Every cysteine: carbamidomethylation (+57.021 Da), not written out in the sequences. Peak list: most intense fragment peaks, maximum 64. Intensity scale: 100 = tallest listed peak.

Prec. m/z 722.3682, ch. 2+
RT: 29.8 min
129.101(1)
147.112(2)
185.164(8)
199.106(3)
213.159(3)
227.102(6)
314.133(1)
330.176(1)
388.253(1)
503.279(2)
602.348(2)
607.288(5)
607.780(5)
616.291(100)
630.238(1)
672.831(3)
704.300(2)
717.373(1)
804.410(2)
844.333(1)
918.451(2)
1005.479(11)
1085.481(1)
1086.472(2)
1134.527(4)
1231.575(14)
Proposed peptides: {"VLPESNSDVDQLK": "99%"}
Precursor mass error: -2.4 ppm | Explained intensity: 96% | Neutral mass: 1442.722 Da
Identified fragments:
129.101(1) y1-H2O
147.112(2) y1
185.164(8) a2
199.106(3) internal PE-CO
213.159(3) b2
227.102(6) internal PE
314.133(1) internal PES
330.176(1) n/a
388.253(1) y3
503.279(2) y4
602.348(2) y5
607.288(5) y11-H2O++
607.780(5) y11-NH3++
616.291(100) y11++
630.238(1) internal PESNSD
672.831(3) y12++
704.300(2) n/a
717.373(1) y6
804.410(2) y7
844.333(1) n/a
918.451(2) y8
1005.479(11) y9
1085.481(1) n/a
1086.472(2) n/a
1134.527(4) y10
1231.575(14) y11

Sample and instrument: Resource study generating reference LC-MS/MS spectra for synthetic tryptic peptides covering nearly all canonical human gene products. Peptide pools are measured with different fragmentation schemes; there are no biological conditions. Sample details: run type: standard. The method of fragmentation was HCD. No biological sample was used; the peptides were synthesised.